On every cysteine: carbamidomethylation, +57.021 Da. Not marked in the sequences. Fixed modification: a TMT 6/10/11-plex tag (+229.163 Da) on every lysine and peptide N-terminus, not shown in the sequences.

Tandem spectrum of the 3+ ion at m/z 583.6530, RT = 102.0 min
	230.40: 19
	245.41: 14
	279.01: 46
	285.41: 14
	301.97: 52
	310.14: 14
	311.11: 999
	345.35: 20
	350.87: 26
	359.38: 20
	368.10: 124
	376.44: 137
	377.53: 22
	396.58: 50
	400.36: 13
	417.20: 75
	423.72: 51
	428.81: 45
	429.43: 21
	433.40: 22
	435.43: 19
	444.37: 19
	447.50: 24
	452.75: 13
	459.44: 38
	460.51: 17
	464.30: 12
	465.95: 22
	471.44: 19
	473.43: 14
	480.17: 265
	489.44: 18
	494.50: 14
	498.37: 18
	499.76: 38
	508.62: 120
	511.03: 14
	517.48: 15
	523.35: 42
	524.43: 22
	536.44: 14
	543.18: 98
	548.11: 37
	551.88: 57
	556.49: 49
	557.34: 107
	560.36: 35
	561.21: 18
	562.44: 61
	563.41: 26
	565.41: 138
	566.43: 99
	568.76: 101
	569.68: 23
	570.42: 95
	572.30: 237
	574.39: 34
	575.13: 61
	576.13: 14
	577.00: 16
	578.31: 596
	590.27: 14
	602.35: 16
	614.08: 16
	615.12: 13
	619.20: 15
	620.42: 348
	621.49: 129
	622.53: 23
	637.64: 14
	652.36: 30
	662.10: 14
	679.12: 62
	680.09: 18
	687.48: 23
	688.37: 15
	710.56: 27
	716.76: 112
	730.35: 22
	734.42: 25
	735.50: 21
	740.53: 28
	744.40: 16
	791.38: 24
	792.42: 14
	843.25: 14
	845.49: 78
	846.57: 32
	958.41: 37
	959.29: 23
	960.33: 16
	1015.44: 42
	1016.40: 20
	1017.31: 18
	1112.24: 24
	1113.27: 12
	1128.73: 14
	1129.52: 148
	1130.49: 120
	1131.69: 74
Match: QLVCDLGNPM(ox)K 99%
Modifications: oxidation on M10; Calculated mass: 1747.9367 Da; Error: +0.3 ppm; Intensity explained: 45%; Bonds covered: 8 of 10; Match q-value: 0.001; Protein match: Integrin alpha-5 (Itga5, P11688); Position in protein: 731-741; Measured neutral mass: 1747.937 Da; Residues whose order the peaks leave open: Q1-V3
Annotation: 376.44 y1+ +K | 523.35 y2+ +M(ox) | 620.42 y3+ +P | 311.11 y3++ | 734.42 y4+ +N | 791.38 y5+ +G | 570.42 b3+ +QLV | 730.35 b4+ +C | 845.49 b5+ +D | 480.17 b6++ +L | 508.62 b7++ +G | 1129.52 b8+ +N | 565.41 b8++ | 377.53 y1+ M+1 | 621.49 y3+ M+1 | 792.42 y5+ M+1 | 846.57 b5+ M+1 | 1130.49 b8+ M+1

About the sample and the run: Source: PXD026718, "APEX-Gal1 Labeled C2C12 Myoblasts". The biological source of the sample is Mus musculus. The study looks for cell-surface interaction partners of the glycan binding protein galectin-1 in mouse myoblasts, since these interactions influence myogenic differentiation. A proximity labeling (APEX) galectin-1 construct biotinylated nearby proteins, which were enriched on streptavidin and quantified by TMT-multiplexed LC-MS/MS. Conditions of this sample: strain: C2C12; material: myoblast cells; treatment: APEX-galectin-1 proximity labeling; extract: streptavidin enrichment of biotinylated proteins. The proteins were cleaved with trypsin. The peptide ions were fragmented by CID; the mass spectrometer was Orbitrap Fusion. MS2 resolution: low (0.5 m/z tolerance).